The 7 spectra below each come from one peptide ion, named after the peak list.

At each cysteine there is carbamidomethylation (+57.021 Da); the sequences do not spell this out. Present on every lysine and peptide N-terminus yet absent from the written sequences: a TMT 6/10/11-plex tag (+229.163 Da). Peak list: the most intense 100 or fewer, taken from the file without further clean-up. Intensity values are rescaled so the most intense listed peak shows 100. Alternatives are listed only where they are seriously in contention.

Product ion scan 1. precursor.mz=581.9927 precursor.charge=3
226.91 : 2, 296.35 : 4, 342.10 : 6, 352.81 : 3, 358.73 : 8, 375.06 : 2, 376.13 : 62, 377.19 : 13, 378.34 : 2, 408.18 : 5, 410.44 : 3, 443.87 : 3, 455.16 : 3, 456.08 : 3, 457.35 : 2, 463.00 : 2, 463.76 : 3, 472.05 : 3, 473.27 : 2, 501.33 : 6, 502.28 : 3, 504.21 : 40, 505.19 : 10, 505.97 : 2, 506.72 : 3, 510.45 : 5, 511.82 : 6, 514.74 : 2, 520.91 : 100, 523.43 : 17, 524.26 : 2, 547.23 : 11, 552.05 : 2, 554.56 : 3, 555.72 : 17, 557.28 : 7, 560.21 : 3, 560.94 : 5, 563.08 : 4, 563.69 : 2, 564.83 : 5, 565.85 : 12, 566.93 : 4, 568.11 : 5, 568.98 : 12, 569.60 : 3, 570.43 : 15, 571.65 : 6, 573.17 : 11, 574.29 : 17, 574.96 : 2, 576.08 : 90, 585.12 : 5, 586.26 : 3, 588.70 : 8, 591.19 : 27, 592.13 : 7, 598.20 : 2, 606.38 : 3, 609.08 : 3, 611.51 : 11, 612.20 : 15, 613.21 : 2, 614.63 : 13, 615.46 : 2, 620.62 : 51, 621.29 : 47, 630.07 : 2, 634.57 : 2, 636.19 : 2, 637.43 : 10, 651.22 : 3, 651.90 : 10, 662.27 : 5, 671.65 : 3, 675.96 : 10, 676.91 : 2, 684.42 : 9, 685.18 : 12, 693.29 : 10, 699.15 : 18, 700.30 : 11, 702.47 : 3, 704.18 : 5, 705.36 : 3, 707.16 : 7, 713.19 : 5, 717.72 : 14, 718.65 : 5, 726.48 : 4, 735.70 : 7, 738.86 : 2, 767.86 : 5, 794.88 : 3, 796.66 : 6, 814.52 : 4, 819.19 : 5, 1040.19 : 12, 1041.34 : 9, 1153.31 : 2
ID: ANGINPEDLSQK
P(correct): 99%
Alternative assignments: nothing close
Chemical formula: C69[13C]8H128N18[15N]2O25 | Theoretical neutral mass: 1742.9569 Da | Intensity explained: 53%
Explained peaks: 520.91 b8²⁺; 576.08 prec-H2O³⁺; 376.13 y1; 620.62 b10²⁺; 504.21 y2; 591.19 y3; 699.15 b5; 523.43 y7²⁺; 574.29 y3-NH3; 612.20 b10-H2O²⁺ or b10-NH3²⁺; 377.19 y1 13C; 685.18 b11²⁺; 573.17 y3-H2O; 700.30 b5 13C; 675.96 b11-H2O²⁺; 505.19 y2 13C; 592.13 y3 13C; 585.12 b4; 472.05 b3

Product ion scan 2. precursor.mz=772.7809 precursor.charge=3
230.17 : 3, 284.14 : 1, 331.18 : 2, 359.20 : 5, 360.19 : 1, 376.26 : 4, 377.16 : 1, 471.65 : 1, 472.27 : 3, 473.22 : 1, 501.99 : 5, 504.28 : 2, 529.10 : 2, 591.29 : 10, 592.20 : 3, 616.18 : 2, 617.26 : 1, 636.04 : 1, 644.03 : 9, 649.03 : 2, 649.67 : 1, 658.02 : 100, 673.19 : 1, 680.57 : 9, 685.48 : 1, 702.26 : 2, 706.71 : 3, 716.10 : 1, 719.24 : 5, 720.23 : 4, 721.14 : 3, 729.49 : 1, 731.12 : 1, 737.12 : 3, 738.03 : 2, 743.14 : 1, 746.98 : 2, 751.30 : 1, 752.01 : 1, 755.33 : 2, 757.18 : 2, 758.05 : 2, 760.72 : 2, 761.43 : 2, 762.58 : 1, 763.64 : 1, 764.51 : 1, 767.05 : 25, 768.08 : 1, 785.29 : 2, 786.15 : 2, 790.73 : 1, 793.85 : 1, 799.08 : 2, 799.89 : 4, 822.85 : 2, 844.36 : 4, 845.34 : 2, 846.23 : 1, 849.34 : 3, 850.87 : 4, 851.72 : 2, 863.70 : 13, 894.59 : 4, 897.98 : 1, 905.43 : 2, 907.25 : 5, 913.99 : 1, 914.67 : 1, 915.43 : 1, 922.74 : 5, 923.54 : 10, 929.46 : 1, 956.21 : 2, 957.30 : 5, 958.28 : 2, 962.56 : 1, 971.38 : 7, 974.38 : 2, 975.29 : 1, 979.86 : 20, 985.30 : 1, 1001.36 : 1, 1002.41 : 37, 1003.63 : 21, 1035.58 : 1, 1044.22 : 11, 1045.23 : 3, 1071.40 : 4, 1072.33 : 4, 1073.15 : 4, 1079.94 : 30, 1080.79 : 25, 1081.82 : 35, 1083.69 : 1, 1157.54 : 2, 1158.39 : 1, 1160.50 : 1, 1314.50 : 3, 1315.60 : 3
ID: ELGSGGNLKPWQSQK
P(correct): 99%
Alternative assignments: nothing close
Chemical formula: C95[13C]12H173N24[15N]3O29 | Theoretical neutral mass: 2315.3206 Da | Intensity explained: 50% | From protein: Protein TANC2 (Tanc2, A2A690) | Location: 204-218
Explained peaks: 658.02 b9²⁺; 1002.41 y6; 767.05 prec-H2O³⁺; 979.86 y14²⁺; 863.70 b12²⁺; 591.29 y3; 680.57 y7²⁺; 957.30 b8; 719.24 y4; 894.59 y12²⁺; 850.87 y11²⁺; 376.26 y1; 844.36 b7; 1314.50 b9; 737.12 y8²⁺; 1315.60 b9 13C; 592.20 y3 13C; 472.27 b2; 504.28 y2; 616.18 b4; 958.28 b8 13C; 845.34 b7 13C; 473.22 b2 13C; 377.16 y1 13C; 617.26 b4 13C

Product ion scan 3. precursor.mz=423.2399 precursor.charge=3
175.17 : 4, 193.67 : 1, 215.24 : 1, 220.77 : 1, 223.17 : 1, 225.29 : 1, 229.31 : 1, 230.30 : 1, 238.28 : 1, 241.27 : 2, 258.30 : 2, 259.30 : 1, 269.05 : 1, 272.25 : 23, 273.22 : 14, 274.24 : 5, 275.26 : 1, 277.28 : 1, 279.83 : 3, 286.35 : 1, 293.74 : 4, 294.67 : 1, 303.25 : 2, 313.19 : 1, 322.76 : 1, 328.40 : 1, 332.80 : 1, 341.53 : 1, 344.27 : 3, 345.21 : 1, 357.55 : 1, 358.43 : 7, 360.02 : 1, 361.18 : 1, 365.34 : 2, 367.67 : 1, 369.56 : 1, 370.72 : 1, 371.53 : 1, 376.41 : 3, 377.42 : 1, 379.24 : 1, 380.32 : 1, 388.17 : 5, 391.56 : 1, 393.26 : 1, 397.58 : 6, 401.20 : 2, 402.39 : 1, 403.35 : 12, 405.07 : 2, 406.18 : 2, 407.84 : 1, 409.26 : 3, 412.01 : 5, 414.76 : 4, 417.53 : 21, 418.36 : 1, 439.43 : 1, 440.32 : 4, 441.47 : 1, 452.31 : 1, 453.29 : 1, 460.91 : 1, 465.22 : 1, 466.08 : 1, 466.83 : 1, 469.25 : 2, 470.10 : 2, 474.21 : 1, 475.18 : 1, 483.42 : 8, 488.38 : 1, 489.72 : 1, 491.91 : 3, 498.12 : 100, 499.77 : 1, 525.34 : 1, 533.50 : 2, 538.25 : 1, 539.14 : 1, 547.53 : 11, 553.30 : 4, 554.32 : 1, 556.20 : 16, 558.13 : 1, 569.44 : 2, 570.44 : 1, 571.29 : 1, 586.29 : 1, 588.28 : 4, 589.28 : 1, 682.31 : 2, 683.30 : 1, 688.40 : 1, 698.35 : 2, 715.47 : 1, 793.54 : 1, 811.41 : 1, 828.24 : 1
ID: RAEELHQR
P(correct): 99%
Alternative assignments: nothing close
Chemical formula: C50[13C]4H91N18[15N]O16 | Theoretical neutral mass: 1266.6996 Da | Intensity explained: 17% | From protein: Tubulin-specific chaperone C (Tbcc, Q8VCN9) | Location: 192-199
Explained peaks: 417.53 prec-H2O³⁺; 547.53 b7²⁺; 483.42 b6²⁺; 293.74 b3²⁺; 414.76 b5²⁺; 175.17 y1; 553.30 y4; 303.25 y2; 554.32 y4 13C

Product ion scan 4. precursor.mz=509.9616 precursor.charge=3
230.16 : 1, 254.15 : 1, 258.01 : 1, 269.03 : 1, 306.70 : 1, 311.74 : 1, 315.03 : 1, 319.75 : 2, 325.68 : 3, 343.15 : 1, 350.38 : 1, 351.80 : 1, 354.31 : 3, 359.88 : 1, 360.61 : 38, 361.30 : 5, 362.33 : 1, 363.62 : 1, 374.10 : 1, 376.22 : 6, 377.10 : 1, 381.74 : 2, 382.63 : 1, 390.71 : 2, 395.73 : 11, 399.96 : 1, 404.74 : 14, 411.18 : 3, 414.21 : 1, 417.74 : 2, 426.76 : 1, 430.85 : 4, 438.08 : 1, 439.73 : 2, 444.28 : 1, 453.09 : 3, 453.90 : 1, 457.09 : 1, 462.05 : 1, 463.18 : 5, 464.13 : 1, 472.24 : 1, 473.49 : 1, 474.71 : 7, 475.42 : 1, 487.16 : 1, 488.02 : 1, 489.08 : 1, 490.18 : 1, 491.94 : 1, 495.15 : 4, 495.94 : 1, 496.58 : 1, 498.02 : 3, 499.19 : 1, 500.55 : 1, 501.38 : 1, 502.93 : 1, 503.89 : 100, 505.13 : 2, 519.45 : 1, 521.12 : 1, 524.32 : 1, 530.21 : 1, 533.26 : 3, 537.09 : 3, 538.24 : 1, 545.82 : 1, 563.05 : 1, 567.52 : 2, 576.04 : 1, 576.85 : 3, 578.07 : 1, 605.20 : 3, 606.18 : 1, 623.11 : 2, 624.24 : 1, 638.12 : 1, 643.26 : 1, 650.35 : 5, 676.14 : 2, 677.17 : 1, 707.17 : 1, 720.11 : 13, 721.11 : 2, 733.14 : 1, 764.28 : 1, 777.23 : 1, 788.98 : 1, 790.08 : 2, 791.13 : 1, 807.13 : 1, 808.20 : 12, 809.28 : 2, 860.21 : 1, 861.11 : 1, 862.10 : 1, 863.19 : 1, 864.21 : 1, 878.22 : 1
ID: AHVIGTPCSK
P(correct): 99%
Alternative assignments: nothing close
Chemical formula: C61[13C]8H116N16[15N]2O18S | Theoretical neutral mass: 1526.8645 Da | Intensity explained: 74% | From protein: Oligodendrocyte-myelin glycoprotein (Omg, Q63912) | Location: 247-256
Explained peaks: 503.89 prec-H2O³⁺; 360.61 y4²⁺; 404.74 b6²⁺; 720.11 y4; 808.20 b6; 395.73 b6-H2O²⁺; 376.22 y1; 463.18 y2; 650.35 b4; 576.85 b9²⁺; 411.18 y5²⁺; 354.31 b5²⁺; 325.68 b4²⁺; 533.26 b8²⁺; 453.09 b7²⁺; 537.09 b3; 623.11 y3; 439.73 y6²⁺; 809.28 b6 13C; 721.11 y4 13C; 464.13 y2 13C; 624.24 y3 13C; 538.24 b3 13C; 377.10 y1 13C

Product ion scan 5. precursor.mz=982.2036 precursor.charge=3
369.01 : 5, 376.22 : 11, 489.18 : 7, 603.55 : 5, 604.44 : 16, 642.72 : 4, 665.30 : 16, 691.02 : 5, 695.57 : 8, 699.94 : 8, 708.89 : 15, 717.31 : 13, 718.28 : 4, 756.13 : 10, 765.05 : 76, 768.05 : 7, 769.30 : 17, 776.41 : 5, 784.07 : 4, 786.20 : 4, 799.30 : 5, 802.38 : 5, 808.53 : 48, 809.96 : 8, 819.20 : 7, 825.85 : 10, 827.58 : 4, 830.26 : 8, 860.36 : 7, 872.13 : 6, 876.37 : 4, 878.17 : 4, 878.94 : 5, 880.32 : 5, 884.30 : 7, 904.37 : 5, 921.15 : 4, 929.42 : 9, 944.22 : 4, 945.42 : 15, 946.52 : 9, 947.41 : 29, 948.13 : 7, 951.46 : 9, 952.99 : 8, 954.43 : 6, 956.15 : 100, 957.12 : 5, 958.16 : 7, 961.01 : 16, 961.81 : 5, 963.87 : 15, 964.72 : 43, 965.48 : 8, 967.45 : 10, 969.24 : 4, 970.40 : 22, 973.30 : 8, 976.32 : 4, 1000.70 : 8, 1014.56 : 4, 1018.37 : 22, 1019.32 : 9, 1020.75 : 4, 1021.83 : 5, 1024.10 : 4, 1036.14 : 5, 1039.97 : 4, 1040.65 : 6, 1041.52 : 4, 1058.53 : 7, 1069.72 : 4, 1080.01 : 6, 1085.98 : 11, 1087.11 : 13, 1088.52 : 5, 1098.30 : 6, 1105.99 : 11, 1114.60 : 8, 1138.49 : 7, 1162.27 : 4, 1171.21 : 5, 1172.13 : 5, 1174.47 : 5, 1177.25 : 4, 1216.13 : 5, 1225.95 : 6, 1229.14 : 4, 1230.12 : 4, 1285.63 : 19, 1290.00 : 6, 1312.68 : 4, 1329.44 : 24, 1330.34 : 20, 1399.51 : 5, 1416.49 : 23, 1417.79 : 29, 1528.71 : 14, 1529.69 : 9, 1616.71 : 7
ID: MVITQTDPDVSPGTTNLDIIDLK
P(correct): 99%
Alternative assignments: nothing close
Chemical formula: C123[13C]8H220N28[15N]2O43S | Theoretical neutral mass: 2943.5880 Da | Intensity explained: 39% | From protein: MAM domain-containing glycosylphosphatidylinositol anchor protein 2 (Mdga2, P60755) | Location: 386-408
Explained peaks: 765.05 y12²⁺; 808.53 y13²⁺; 1329.44 b10; 1416.49 b11; 1018.37 b7; 1330.34 b10 13C; 1285.63 b22²⁺; 604.44 y3; 665.30 b10²⁺; 708.89 b11²⁺; 963.87 y16²⁺; 945.42 y6; 1528.71 y12; 717.31 y4; 376.22 y1; 946.52 y6 13C; 1019.32 b7 13C; 1529.69 y12 13C; 1000.70 b17²⁺; 699.94 b11-H2O²⁺; 1114.60 b19²⁺; 489.18 y2; 1058.53 y7; 802.38 b5; 718.28 y4 13C

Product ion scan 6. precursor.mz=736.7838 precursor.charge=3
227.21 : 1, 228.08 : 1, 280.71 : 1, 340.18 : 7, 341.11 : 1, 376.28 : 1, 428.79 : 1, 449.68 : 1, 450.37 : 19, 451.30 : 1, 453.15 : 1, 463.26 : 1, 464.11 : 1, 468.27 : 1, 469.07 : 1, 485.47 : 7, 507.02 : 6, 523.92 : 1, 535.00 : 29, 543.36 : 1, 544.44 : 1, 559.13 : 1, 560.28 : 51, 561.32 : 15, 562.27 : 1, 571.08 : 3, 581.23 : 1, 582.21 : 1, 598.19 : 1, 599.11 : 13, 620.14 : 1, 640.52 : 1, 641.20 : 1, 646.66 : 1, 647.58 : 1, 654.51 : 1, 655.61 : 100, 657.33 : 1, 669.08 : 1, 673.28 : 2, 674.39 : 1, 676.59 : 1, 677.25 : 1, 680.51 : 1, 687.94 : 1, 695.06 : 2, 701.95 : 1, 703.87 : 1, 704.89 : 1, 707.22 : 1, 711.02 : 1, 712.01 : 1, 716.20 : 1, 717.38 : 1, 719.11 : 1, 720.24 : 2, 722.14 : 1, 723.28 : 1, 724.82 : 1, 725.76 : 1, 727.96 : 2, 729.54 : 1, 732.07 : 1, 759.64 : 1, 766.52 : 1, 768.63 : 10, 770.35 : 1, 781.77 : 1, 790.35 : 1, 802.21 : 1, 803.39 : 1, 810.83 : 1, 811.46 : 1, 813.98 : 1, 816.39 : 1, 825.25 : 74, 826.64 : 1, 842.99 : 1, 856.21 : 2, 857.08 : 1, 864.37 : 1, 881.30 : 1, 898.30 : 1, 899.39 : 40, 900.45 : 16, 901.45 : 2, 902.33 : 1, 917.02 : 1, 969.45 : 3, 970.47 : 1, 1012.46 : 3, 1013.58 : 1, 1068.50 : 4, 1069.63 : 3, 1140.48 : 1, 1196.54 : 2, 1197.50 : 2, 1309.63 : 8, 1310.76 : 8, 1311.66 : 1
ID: LQSNALLVQLPELPSK
P(correct): 99%
Alternative assignments: nothing close
Chemical formula: C95[13C]8H176N22[15N]2O28 | Theoretical neutral mass: 2207.3295 Da | Intensity explained: 84% | From protein: Sorting nexin-10 (Snx10, Q9CWT3) | Location: 64-79
Explained peaks: 655.61 b10²⁺; 825.25 b13²⁺; 560.28 y3; 899.39 y6; 535.00 b8²⁺; 450.37 y6²⁺; 900.45 y6 13C; 561.32 y3 13C; 599.11 b9²⁺; 768.63 b12²⁺ or y12²⁺; 1310.76 b10 13C; 1309.63 b10; 1068.50 b8; 571.08 y8²⁺; 1069.63 b8 13C; 969.45 b7; 1012.46 y7; 695.06 b11-H2O²⁺; 673.28 y4; 1196.54 b9; 1013.58 y7 13C; 970.47 b7 13C

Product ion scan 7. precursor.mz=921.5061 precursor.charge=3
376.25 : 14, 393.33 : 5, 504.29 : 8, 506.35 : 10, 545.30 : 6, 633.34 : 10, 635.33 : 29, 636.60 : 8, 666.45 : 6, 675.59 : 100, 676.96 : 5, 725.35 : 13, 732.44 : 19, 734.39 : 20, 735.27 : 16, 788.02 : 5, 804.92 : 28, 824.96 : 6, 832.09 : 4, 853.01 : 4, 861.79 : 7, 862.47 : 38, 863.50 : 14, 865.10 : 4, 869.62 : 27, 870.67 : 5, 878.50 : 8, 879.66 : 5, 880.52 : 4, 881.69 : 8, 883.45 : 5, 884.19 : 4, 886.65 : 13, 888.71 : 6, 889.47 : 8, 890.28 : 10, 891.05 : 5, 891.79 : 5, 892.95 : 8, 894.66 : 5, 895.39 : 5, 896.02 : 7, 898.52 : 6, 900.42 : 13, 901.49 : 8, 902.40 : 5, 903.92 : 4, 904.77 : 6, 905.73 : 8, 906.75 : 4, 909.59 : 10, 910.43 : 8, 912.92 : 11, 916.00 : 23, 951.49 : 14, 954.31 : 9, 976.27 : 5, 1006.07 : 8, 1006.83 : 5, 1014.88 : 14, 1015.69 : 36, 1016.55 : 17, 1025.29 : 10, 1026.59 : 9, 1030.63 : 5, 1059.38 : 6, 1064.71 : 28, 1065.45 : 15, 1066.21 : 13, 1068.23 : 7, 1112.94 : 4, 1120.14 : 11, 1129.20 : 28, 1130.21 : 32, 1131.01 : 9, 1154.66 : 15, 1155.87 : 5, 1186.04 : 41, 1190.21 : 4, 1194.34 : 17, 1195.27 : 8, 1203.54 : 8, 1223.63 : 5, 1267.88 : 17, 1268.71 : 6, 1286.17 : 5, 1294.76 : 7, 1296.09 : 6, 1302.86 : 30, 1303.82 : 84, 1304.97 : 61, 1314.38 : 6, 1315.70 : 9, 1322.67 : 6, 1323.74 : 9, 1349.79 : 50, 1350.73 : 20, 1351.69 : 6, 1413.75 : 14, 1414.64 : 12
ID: YLEVQYECVPYKVEQK
P(correct): 99%
Alternative assignments: nothing close
Chemical formula: C119[13C]12H203N24[15N]3O35S | Theoretical neutral mass: 2761.4969 Da | Intensity explained: 47% | From protein: Adhesion G protein-coupled receptor L3 (Adgrl3, Q80TS3) | Location: 184-199
Explained peaks: 675.59 y7²⁺; 1349.79 y7; 1186.04 y15²⁺; 862.47 b5; 1130.21 b14²⁺; 635.33 b3; 1129.20 y14²⁺; 1064.71 y13²⁺; 804.92 y9²⁺; 869.62 y10²⁺; 734.39 b4; 1350.73 y7 13C; 732.44 y4; 1194.34 b15²⁺; 1154.66 b7; 1065.45 b13²⁺; 1413.75 b9; 863.50 b5 13C; 951.49 y11²⁺; 376.25 y1; 725.35 y8²⁺; 1414.64 b9 13C; 1120.14 y14-H2O²⁺; 506.35 b2; 633.34 y3; 504.29 y2; 1006.07 y12-H2O²⁺; 545.30 y5²⁺; 393.33 b1

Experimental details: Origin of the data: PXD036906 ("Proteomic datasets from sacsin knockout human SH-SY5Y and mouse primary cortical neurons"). Sample species: Mus musculus. The study asks how loss of sacsin, the protein mutated in the inherited cerebellar ataxia ARSACS, causes cellular deficits. Sacsin knockout and wild type human SH-SY5Y cells and mouse primary cortical neurons were profiled by proteome, phosphoproteome, kinome and surfaceome analyses. The single run here is a TMT-multiplexed primary neuron proteome search result that combines both genotypes. The proteins underwent trypsin digestion. Fragmentation mode: CID. The fragment scans are low resolution (about ±0.5 m/z).